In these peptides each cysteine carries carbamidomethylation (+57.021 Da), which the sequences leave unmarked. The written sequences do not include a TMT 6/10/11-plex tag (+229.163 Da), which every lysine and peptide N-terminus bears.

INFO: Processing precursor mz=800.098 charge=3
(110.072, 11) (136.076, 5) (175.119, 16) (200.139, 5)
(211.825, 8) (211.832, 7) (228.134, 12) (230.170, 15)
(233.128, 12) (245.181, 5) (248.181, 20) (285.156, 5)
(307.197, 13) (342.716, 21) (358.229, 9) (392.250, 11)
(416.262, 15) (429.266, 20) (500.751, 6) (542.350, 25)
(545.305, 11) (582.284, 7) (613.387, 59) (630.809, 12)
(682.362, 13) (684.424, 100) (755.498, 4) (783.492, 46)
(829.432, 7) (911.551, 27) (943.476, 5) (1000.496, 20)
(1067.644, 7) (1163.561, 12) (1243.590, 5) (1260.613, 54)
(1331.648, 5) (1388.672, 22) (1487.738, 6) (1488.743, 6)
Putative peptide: QAIAAVQVGAPYGNFHEAAVR
How sure: 99%
Other possibilities: -
Theoretical neutral mass: 2397.2756 Da
Intensity explained: 85%
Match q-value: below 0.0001
Protein's organism: Synechococcus elongatus
Neutral mass: 2397.272 Da
Assigned peaks:
(110.072, 11)(Imm-H) (136.076, 5)(Imm-Y) (175.119, 16)(y1) (200.139, 5)(internal-VQ-CO)
(211.825, 8)(none) (211.832, 7)(none) (228.134, 12)(internal-VQ) (230.170, 15)(tag ion)
(233.128, 12)(none) (245.181, 5)(none) (248.181, 20)(none) (285.156, 5)(internal-QVG)
(307.197, 13)(none) (342.716, 21)(none) (358.229, 9)(b1) (392.250, 11)(none)
(416.262, 15)(y4) (429.266, 20)(b2) (500.751, 6)(y9++) (542.350, 25)(b3)
(545.305, 11)(y5) (582.284, 7)(y10++) (613.387, 59)(b4) (630.809, 12)(y11++)
(682.362, 13)(y6) (684.424, 100)(b5) (755.498, 4)(a6) (783.492, 46)(b6)
(829.432, 7)(y7) (911.551, 27)(b7) (943.476, 5)(y8) (1000.496, 20)(y9)
(1067.644, 7)(b9) (1163.561, 12)(y10) (1243.590, 5)(y11-NH3) (1260.613, 54)(y11)
(1331.648, 5)(y12) (1388.672, 22)(y13) (1487.738, 6)(y14) (1488.743, 6)(y14 M+1)

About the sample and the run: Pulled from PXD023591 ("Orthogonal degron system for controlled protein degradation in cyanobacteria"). Organism of origin: Synechococcus elongatus PCC 7942 = FACHB-805. The study installs and optimizes an orthogonal degron system for inducible, controlled protein degradation in the cyanobacterium Synechococcus elongatus PCC 7942. Proteome-wide effects were assessed by TMT-labelled quantitative proteomics comparing uninduced cultures with cultures induced for 2 h and 4 h, three replicates each, all multiplexed in one run. Sample conditions: strain: PCC 7942; method: TMT labelling, nanoLC-MS/MS Q Exactive HF-X, HCD DDA; mixed conditions: uninduced, 2 h induced, 4 h induced degron system (3 replicates each). Peptides were produced with trypsin as the protease.